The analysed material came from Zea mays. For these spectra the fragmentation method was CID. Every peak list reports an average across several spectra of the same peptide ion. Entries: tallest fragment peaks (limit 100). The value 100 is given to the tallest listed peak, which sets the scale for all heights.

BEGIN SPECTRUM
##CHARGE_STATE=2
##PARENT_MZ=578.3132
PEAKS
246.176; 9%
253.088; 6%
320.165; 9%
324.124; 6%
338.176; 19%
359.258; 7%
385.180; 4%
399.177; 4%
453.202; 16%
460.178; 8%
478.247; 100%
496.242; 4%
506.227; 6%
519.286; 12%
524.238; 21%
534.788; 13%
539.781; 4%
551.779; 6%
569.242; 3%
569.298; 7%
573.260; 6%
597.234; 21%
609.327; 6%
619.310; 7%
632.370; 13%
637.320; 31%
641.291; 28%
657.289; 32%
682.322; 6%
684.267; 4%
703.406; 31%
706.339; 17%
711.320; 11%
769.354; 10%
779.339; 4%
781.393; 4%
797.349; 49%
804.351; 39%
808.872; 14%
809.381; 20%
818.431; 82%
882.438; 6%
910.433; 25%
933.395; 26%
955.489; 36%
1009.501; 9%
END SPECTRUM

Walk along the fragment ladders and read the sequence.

The precursor's neutral mass is 1154.612 Da, given m/z 578.3132 and charge 2+.

The y series goes from the C-terminus, and its starting value is water plus a proton (19.018):
y2 246.176: +227.158 = a gap that fits A + R, or K + V (order open)
y3 359.258: +113.082 = L/I
y 519.286: +160.028 = a gap that fits C + G (order open)
y 632.370: +113.084 = L/I
y 703.406: +71.036 = A
y 818.431: +115.025 = D
y 955.489: +137.058 = H
From the final y ion to the full peptide (MH+): 200.13 = a gap that fits L/I + S, or T + V (order open)

In the b series, reading runs from the N-terminus and begins at a proton (1.007):
b 338.176: +337.169 = a gap that this step does not resolve
b 453.202: +115.026 = D
b 524.238: +71.036 = A
b 637.320: +113.082 = L/I
b 797.349: +160.029 = a gap that fits C + G (order open)
b 910.433: +113.084 = L/I
b 1009.501: +99.068 = V
From the last b ion up to MH+ less water: 128.11 = K

Combined: [200.13]HDAL[160.029]LVK. These steps give only the mass of each gap. L is written for L/I.

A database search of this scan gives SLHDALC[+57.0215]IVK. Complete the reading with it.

200.13: SL, 200.116 by calculation
160.029: C[+57.0215], 160.031 by calculation
Total: 1154.612 Da calculated, 1154.612 Da from the precursor.

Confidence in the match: 99%
Fragment matches: 246.176: y2 | 253.088: int HD | 320.165: b3-H2O | 324.124: int HDA | 338.176: b3 | 359.258: y3 | 399.177: b7 2+ | 453.202: b4 | 460.178: int DALC[+57.0215] | 478.247: y8 2+ | 496.242: b9-H2O 2+ | 506.227: b5-H2O | 519.286: y4 | 524.238: b5 | 534.788: y9 2+ | 569.298: precursor-H2O 2+ | 609.327: a6 | 619.310: b6-H2O | 632.370: y5 | 637.320: b6 | 703.406: y6 | 769.354: a7 | 779.339: b7-H2O | 797.349: b7 | 818.431: y7 | 882.438: a8 | 910.433: b8 | 955.489: y8 | 1009.501: b9